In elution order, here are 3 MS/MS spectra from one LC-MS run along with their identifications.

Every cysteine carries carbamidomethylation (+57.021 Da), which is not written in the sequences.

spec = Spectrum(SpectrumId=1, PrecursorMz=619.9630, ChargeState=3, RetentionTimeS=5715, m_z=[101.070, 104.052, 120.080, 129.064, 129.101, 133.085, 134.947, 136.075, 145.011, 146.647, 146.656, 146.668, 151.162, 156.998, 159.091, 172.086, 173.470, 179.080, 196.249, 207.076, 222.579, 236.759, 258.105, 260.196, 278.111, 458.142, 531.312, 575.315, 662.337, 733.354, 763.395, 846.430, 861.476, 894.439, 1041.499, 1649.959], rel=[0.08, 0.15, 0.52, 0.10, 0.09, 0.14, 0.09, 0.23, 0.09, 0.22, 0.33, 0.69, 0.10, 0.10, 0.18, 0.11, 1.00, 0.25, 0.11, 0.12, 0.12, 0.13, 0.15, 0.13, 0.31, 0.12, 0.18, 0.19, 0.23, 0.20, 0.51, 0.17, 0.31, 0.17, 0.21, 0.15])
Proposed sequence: SSTNVEQAFMTMAAEIK, 90%
Calculated mass: 1856.8648 Da
Bonds covered: 5 of 16
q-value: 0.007
Observed mass: 1856.867 Da
Fragment annotation:
Imm-F 120.080
y7 763.395
y9 1041.499
y5 531.312
y8 894.439
b3-H2O 258.105
Imm-M 104.052
y2 260.196
y1-H2O 129.101
Imm-Q 101.070

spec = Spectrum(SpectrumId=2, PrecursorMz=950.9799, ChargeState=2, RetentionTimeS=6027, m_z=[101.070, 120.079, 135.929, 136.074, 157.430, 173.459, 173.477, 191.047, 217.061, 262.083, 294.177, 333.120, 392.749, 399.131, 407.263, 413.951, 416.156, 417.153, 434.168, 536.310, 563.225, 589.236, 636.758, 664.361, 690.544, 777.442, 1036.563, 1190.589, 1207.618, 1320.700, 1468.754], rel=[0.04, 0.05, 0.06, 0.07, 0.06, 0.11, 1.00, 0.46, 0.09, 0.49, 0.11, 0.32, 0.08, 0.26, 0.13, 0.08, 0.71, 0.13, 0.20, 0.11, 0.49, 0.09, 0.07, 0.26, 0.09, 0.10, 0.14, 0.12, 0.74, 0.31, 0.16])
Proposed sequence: M(ox)ASTFIGNNTAIQEIFK, 90%
Calculated mass: 1899.9400 Da
Bonds covered: 5 of 16
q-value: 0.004
Observed mass: 1899.945 Da
Fragment annotation:
y5 664.361
y3 407.263
y2 294.177
y4 536.310
y6 777.442
Imm-F 120.079
Imm-Q 101.070

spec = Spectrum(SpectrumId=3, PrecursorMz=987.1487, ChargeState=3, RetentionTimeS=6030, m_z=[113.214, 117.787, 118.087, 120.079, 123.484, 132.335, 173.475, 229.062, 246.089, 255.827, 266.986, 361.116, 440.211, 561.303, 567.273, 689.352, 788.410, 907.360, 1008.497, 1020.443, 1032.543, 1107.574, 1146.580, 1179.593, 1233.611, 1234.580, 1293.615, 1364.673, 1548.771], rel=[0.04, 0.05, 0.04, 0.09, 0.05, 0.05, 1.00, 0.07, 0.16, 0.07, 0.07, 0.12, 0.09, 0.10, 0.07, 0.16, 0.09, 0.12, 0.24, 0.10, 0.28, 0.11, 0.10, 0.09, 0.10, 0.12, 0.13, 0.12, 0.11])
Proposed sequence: NMDPLNDNVTALLNNSSNPFVQDLWK, 90%
Calculated mass: 2958.4182 Da
Bonds covered: 9 of 25
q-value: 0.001
Organism: Labeo rohita
Observed mass: 2958.424 Da
Fragment annotation:
y8 1032.543
y5 689.352
b2 246.089
b3 361.116
y13 1548.771
y4 561.303
y10 1233.611
y9 1146.580
y6 788.410
Imm-F 120.079
int DPLN 440.211
b2-NH3 229.062

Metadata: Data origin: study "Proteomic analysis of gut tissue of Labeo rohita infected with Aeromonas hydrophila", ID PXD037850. The specimen is from Labeo rohita. SDS lysis, FASP trypsin digestion, C18 tip cleanup; 1 ug peptides on Easy-nLC 1200 with Orbitrap Fusion, 120 min gradient, DDA, label-free quantification. Recorded for this sample: material: intestine tissue; treatment: vehicle (PBS injection); time: 48 hours post infection. Proteins were proteolysed with trypsin. The peptide ions were fragmented by HCD; the mass spectrometer was Orbitrap Fusion.